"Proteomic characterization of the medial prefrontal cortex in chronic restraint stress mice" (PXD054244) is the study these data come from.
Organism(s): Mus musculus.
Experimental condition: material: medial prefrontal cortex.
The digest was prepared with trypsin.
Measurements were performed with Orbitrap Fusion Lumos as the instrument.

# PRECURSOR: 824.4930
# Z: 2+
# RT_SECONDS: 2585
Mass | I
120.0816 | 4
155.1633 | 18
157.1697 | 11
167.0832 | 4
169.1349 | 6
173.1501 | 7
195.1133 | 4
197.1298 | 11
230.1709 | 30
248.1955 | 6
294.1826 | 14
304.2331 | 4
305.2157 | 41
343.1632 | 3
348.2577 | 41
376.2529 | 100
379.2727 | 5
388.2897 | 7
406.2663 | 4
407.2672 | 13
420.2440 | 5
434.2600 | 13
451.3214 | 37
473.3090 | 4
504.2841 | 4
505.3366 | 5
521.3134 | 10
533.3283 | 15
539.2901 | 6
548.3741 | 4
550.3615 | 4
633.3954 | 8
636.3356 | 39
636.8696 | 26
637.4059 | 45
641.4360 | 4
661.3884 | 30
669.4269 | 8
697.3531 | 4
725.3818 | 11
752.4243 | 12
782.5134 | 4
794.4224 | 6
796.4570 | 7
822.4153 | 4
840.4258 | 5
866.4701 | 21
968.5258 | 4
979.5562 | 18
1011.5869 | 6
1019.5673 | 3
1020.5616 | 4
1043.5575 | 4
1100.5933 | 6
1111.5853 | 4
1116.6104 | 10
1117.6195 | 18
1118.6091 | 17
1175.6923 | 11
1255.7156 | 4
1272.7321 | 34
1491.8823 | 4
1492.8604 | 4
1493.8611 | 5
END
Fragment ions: 451.32 y1 +K[TMTpro]; 637.41 y2 +W; 752.42 y3 +D; 866.47 y4 +N; 979.56 y5 +L; 1272.73 y8 +PPV; 636.87 y8²⁺; 376.25 b1 +[TMTpro]-A; 473.31 b2 +P; 669.43 b4 +PV; 782.51 b5 +L; 1011.59 b7 +ND; 1255.72 y8-NH3; 348.26 a1; 641.44 a4; 169.13 internal-PV-CO; 195.11 internal-PP; 197.13 internal-PV; 294.18 internal-PPV; 343.16 internal-LND; 407.27 internal-PPVL; 521.31 internal-PPVLN; 636.34 internal-PPVLND; 305.22 intact tag
Top candidate: [TMTpro]-APPVLNDWK[TMTpro] [high]
Modifications: a TMTpro tag on the N-terminus and a TMTpro tag on K9; Formula: C65[13C]14H124N14[15N]4O19; Matched intensity: 61%; Bonds covered: 7 of 8; Taxon: Mus musculus